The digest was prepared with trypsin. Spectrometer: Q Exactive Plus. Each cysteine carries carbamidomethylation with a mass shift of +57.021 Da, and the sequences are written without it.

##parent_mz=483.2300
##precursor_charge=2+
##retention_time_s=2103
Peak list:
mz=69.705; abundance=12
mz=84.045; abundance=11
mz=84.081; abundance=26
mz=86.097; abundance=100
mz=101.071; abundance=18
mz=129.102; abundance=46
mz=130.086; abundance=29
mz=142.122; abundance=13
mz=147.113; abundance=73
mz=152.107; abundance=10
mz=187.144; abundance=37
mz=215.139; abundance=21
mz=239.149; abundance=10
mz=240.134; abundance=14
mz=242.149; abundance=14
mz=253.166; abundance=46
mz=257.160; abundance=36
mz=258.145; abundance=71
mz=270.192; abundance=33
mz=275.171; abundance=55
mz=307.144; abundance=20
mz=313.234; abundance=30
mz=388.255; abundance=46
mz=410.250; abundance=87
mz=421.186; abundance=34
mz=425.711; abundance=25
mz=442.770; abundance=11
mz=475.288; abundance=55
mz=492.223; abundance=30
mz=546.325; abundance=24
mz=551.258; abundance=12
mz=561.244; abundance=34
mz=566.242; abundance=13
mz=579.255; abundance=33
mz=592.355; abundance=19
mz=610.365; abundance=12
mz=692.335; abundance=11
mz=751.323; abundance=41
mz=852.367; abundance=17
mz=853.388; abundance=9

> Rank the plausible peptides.
* LTGQCVCK [near certain, 99%]

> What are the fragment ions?
- 86.097: L/I immonium
- 147.113: y1
- 129.102: y1-H2O
- 751.323: y6
- 187.144: a2
- 130.086: y1-NH3
- 84.081: K-NH3 immonium
- 215.139: b2
- 307.144: y2
- 101.071: Q immonium
- 852.367: y7
- 566.242: y4
- 84.045: Q-NH3 immonium

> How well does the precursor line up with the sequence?
The calculated m/z is 483.2308, so the error is -1.6 ppm.